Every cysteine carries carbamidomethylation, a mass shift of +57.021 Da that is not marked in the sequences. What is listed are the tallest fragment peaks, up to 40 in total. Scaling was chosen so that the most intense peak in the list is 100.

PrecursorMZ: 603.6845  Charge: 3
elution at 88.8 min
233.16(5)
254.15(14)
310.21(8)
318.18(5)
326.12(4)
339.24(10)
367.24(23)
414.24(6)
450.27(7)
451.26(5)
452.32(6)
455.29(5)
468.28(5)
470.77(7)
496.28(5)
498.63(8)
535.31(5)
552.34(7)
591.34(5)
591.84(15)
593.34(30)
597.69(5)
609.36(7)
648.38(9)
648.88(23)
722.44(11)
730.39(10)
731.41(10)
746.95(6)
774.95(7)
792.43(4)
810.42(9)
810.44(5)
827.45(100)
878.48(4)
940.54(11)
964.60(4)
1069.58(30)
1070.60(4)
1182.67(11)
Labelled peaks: y5+ = 593.34, y6+ +H = 730.39, y7+ +P = 827.45, y8+ +I = 940.54, y8++ = 470.77, y9+ +E = 1069.58, y10+ +L = 1182.67, y10++ = 591.84, y11++ +I = 648.38, y14++ +GPV = 774.95, b3+ +FLG = 318.18, y7-NH3+ = 810.42, b6-H2O+ = 609.36, b9-H2O+ = 964.60, a2+ = 233.16, prec-H2O+++ = 597.69, int GPV = 254.15, int PVI = 310.21, int LGPV = 367.24, int VILE = 455.29, int PVILE = 552.34
Top hit: FLGPVILEIPHFASLR (prob. 99%)
Modified residues: none | Mass error: -1.8 ppm | Share of listed intensity explained: 71% | Measured neutral mass: 1808.032 Da

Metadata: The sample is from Adineta vaga. Conditions of this sample: material: whole animal soluble protein extract. The digest was prepared with trypsin. The data come from timsTOF Pro.